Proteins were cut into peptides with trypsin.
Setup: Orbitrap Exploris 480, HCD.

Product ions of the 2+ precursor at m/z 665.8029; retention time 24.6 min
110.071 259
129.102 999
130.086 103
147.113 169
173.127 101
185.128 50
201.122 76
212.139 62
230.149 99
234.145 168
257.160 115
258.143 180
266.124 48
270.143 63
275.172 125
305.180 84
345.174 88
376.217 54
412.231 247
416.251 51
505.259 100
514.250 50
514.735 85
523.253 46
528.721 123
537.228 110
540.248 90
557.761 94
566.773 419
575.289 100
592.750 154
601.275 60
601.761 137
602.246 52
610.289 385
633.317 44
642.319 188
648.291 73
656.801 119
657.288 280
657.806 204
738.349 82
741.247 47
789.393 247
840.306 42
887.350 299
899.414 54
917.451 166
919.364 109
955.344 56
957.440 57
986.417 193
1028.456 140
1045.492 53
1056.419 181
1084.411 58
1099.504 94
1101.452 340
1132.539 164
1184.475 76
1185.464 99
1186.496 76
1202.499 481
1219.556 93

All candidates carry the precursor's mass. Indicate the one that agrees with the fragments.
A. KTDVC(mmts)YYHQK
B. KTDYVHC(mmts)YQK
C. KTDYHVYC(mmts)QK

Select A (KTDVC(mmts)YYHQK).

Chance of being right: 99%
Interpreted peaks:
- 147.113: y1
- 275.172: y2
- 412.231: y3
- 575.289: y4
- 738.349: y5
- 887.350: y6
- 986.417: y7
- 1101.452: y8
- 1202.499: y9
- 601.761: y9++
- 230.149: b2
- 345.174: b3
- 919.364: b7
- 1056.419: b8
- 528.721: b8++
- 1184.475: b9
- 592.750: b9++
- 129.102: y1-H2O
- 130.086: y1-NH3
- 257.160: y2-H2O
- 258.143: y2-NH3
- 1084.411: y8-NH3
- 1185.464: y9-NH3
- 212.139: b2-H2O
- 656.801: precursor-H2O++
- 657.288: precursor-NH3++
- 266.124: int(HQ)
- 110.071: immonium H